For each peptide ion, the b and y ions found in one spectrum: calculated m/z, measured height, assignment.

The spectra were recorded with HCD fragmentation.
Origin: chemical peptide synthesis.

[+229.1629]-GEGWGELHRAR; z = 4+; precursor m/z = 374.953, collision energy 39
- 175.119 / 24 <y1>
- 201.632 / 2 <y3++>
- 246.156 / 13 <y2>
- 270.162 / 16 <y4++>
- 287.192 / 36 <b1>
- 326.704 / 36 <y5++>
- 391.225 / 10 <y6++>
- 402.257 / 2 <y3>
- 416.234 / 66 <b2>
- 419.736 / 100 <y7++>
- 473.256 / 67 <b3>
- 512.775 / 5 <y8++>
- 539.316 / 3 <y4>
- 541.286 / 2 <y9++>
- 652.400 / 1 <y5>
- 716.357 / 1 <b5>

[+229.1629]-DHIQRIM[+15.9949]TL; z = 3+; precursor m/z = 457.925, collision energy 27
- 132.102 / 16 <y1>
- 233.150 / 17 <y2>
- 241.632 / 23 <b2++>
- 298.174 / 11 <b3++>
- 345.197 / 13 <b1>
- 362.203 / 4 <b4++>
- 440.254 / 19 <b5++>
- 445.760 / 10 <y7++>
- 482.256 / 100 <b2>
- 496.796 / 12 <b6++>
- 514.289 / 1 <y8++>
- 570.313 / 37 <b7++>
- 595.340 / 5 <b3>
- 620.837 / 32 <b8++>
- 649.370 / 9 <y5>
- 777.429 / 32 <y6>
- 890.513 / 6 <y7>

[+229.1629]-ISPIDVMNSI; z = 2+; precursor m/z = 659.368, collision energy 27
- 132.102 / 3 <y1>
- 219.134 / 22 <y2>
- 333.177 / 13 <y3>
- 430.286 / 9 <b2>
- 464.217 / 9 <y4>
- 640.423 / 16 <b4>
- 755.450 / 77 <b5>
- 854.518 / 100 <b6>
- 985.559 / 59 <b7>
- 1099.602 / 22 <b8>

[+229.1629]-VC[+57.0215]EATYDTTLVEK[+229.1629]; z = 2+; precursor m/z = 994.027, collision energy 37
- 329.239 / 75 <b1>
- 376.276 / 100 <y1>
- 489.269 / 34 <b2>
- 505.318 / 66 <y2>
- 604.387 / 39 <y3>
- 618.312 / 65 <b3>
- 689.349 / 49 <b4>
- 717.471 / 23 <y4>
- 790.397 / 45 <b5>
- 818.518 / 15 <y5>
- 919.566 / 33 <y6>
- 953.460 / 19 <b6>
- 1034.593 / 16 <y7>
- 1068.487 / 63 <b7>
- 1169.535 / 12 <b8>
- 1197.656 / 14 <y8>
- 1270.582 / 22 <b9>
- 1298.704 / 10 <y9>
- 1369.741 / 7 <y10>
- 1383.666 / 12 <b10>
- 1482.735 / 11 <b11>
- 1498.784 / 2 <y11>
- 1611.777 / 6 <b12>
- 1658.814 / 9 <y12>

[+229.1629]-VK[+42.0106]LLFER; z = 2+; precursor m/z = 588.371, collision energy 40
- 175.119 / 94 <y1>
- 304.162 / 11 <y2>
- 329.239 / 26 <b1>
- 436.794 / 5 <b5++>
- 451.230 / 13 <y3>
- 499.344 / 74 <b2>
- 564.314 / 13 <y4>
- 612.428 / 100 <b3>
- 677.398 / 16 <y5>
- 725.512 / 70 <b4>
- 847.504 / 43 <y6>
- 872.581 / 27 <b5>
- 1001.623 / 19 <b6>

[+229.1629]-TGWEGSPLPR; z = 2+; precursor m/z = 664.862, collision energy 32
- 175.119 / 39 <y1>
- 272.172 / 51 <y2>
- 331.218 / 45 <b1>
- 385.256 / 3 <y3>
- 388.239 / 27 <b2>
- 482.309 / 28 <y4>
- 569.341 / 18 <y5>
- 574.319 / 30 <b3>
- 626.362 / 100 <y6>
- 703.361 / 72 <b4>
- 755.405 / 24 <y7>
- 760.383 / 27 <b5>
- 847.415 / 93 <b6>
- 941.484 / 19 <y8>
- 944.468 / 10 <b7>
- 998.505 / 64 <y9>
- 1057.552 / 98 <b8>
- 1154.604 / 16 <b9>

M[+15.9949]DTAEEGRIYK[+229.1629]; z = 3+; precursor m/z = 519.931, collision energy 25
- 263.070 / 41 <b2>
- 364.117 / 11 <b3>
- 376.276 / 15 <y1>
- 433.276 / 30 <y5++>
- 435.154 / 3 <b4>
- 453.685 / 3 <b8++>
- 497.798 / 38 <y6++>
- 539.339 / 9 <y2>
- 562.319 / 51 <y7++>
- 597.838 / 83 <y8++>
- 648.361 / 100 <y9++>
- 652.423 / 2 <y3>
- 705.875 / 43 <y10++>

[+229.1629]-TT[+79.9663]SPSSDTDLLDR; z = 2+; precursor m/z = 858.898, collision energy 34
- 175.119 / 89 <y1>
- 290.146 / 7 <y2>
- 331.218 / 14 <b1>
- 403.230 / 7 <y3>
- 512.232 / 9 <b2>
- 516.314 / 100 <y4>
- 559.770 / 8 <y10++>
- 599.264 / 9 <b3>
- 631.341 / 5 <y5>
- 732.389 / 62 <y6>
- 934.448 / 7 <y8>
- 985.408 / 7 <b7>
- 1021.480 / 7 <y9>
- 1118.532 / 53 <y10>
- 1201.482 / 9 <b9>
- 1205.564 / 27 <y11>

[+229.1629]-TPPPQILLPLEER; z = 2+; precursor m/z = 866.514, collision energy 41
- 175.119 / 57 <y1>
- 304.162 / 72 <y2>
- 331.218 / 100 <b1>
- 428.271 / 5 <b2>
- 433.204 / 7 <y3>
- 435.258 / 5 <y7++>
- 525.323 / 1 <b3>
- 546.288 / 4 <y4>
- 604.356 / 7 <y10++>
- 643.341 / 70 <y5>
- 652.882 / 30 <y11++>
- 701.409 / 3 <y12++>
- 750.435 / 14 <b5>
- 756.425 / 30 <y6>
- 863.519 / 4 <b6>
- 869.509 / 35 <y7>
- 976.603 / 1 <b7>
- 982.593 / 27 <y8>
- 1110.652 / 11 <y9>
- 1207.704 / 41 <y10>
- 1304.757 / 21 <y11>
- 1401.810 / 30 <y12>

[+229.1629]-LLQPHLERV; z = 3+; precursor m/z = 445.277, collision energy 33
- 118.086 / 1 <y1>
- 274.187 / 8 <y2>
- 327.190 / 25 <y5++>
- 343.254 / 51 <b1>
- 375.716 / 40 <y6++>
- 403.230 / 24 <y3>
- 409.758 / 16 <b5++>
- 456.338 / 100 <b2>
- 466.300 / 3 <b6++>
- 516.314 / 86 <y4>
- 530.821 / 5 <b7++>
- 584.397 / 93 <b3>
- 653.373 / 41 <y5>
- 681.450 / 1 <b4>
- 750.426 / 53 <y6>
- 878.484 / 2 <y7>
- 991.568 / 1 <y8>

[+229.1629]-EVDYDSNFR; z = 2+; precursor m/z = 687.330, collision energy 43
- 175.119 / 67 <y1>
- 322.187 / 16 <y2>
- 359.213 / 68 <b1>
- 436.230 / 6 <y3>
- 458.281 / 23 <b2>
- 523.262 / 100 <y4>
- 573.308 / 89 <b3>
- 638.289 / 5 <y5>
- 736.371 / 13 <b4>
- 801.353 / 32 <y6>
- 851.398 / 36 <b5>
- 916.380 / 5 <y7>
- 938.430 / 6 <b6>
- 1015.448 / 6 <y8>
- 1052.473 / 4 <b7>

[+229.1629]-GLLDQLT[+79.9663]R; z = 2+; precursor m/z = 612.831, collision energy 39
- 175.119 / 36 <y1>
- 287.192 / 12 <b1>
- 400.276 / 26 <b2>
- 513.360 / 21 <b3>
- 628.387 / 100 <b4>
- 756.445 / 29 <b5>
- 869.529 / 6 <b6>